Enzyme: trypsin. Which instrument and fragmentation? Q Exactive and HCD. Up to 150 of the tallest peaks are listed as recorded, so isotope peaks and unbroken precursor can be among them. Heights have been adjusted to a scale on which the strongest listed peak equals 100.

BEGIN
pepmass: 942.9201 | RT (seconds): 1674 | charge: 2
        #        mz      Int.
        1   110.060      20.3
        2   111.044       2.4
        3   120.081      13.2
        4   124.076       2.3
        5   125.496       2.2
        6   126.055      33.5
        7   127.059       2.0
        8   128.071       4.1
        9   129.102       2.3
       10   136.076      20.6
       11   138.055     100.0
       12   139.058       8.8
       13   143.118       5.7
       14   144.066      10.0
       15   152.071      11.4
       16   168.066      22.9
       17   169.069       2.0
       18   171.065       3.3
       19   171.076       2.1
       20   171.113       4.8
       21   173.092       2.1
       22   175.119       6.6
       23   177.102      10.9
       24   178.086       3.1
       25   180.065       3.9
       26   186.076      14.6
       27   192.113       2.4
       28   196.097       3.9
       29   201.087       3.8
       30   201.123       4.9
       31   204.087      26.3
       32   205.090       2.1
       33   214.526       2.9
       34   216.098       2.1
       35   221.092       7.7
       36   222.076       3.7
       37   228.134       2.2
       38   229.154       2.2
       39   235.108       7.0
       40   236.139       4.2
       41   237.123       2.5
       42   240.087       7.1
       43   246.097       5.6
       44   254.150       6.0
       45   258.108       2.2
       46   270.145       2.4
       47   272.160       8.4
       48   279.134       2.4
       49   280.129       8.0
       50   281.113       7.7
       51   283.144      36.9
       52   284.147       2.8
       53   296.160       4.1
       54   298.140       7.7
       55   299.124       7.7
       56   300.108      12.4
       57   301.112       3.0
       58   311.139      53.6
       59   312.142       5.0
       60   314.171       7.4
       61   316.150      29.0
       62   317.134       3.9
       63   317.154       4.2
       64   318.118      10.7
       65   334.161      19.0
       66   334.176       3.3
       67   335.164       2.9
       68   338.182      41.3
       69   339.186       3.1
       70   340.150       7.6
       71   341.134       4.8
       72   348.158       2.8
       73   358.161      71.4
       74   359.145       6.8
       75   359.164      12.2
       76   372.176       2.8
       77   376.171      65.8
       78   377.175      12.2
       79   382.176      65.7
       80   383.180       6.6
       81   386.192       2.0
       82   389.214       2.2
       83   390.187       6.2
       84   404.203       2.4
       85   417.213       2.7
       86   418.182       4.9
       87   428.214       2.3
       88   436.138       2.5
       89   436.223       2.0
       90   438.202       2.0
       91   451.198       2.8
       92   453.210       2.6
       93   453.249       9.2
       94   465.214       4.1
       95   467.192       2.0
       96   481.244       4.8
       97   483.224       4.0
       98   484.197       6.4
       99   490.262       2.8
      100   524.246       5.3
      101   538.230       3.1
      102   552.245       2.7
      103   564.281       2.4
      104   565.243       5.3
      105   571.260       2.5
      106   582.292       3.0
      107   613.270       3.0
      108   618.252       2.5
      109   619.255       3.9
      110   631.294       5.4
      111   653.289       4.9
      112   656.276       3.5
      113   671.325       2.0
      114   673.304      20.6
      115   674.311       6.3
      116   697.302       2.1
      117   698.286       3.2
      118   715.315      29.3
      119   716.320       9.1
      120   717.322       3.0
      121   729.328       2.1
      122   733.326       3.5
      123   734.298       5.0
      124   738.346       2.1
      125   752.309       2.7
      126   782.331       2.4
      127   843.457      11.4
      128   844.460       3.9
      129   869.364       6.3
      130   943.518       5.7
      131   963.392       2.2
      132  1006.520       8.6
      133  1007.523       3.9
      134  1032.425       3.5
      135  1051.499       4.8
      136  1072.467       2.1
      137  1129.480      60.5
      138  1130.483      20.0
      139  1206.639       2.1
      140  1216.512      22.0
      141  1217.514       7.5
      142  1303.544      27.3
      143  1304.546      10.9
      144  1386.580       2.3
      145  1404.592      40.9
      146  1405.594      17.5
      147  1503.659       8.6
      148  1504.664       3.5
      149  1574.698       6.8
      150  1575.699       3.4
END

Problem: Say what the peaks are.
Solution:
120.081 → immonium F
136.076 → immonium Y
175.119 → y1
254.150 → internal-AVT-18
272.160 → internal-AVT
283.144 → a2
284.147 → a2 M+1
311.139 → b2
312.142 → b2 M+1
334.176 → internal-YAV
338.182 → y2
339.186 → y2 M+1
348.158 → internal-SPY
382.176 → b3
383.180 → b3 M+1
453.210 → y3
453.249 → a4
481.244 → b4
524.246 → y4
564.281 → b5-18
565.243 → y9^2+
582.292 → b5
653.289 → y5
738.346 → b7-18
782.331 → y6
869.364 → y7
1032.425 → y8
1129.480 → y9
1130.483 → y9 M+1
1216.512 → y10
1217.514 → y10 M+1
1303.544 → y11
1304.546 → y11 M+1
1386.580 → y12-18
1404.592 → y12
1405.594 → y12 M+1
1503.659 → y13
1504.664 → y13 M+1
1574.698 → y14
1575.699 → y14 M+1

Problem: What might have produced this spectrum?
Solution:
  FYAVTSSPYSEEADYR, very high

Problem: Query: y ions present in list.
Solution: y1, y2, y3, y4, y5, y6, y7, y8, y9, y10, y11, y12, y13 and y14.

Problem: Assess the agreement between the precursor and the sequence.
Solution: The calculated m/z equals 942.9180; accordingly, the error equals +2.3 ppm.

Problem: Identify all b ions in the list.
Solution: b2, b3, b4 and b5.

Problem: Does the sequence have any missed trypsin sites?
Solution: No missed cleavages.